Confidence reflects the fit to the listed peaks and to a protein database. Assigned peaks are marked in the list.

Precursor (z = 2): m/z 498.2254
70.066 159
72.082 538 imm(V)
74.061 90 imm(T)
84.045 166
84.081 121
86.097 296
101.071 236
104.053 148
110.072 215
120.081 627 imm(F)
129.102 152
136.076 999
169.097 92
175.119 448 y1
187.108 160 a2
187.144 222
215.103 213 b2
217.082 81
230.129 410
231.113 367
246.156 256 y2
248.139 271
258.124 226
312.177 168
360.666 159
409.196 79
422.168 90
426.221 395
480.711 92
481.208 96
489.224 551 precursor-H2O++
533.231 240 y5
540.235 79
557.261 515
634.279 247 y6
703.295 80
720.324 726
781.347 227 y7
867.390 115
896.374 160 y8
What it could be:
  VDFTGDDAR (prob. 99%)
Modified residues: none | Theoretical neutral mass: 994.4356 Da | Bonds covered: 6 of 8 | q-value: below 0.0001 | Taxon: Paracoccus denitrificans

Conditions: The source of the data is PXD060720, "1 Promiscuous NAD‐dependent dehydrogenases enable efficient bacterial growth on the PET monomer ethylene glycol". Biological source: Paracoccus denitrificans SD1. The sample: material: cells. Digest: trypsin. Fragment spectra were generated by HCD and measured on Orbitrap Exploris 480.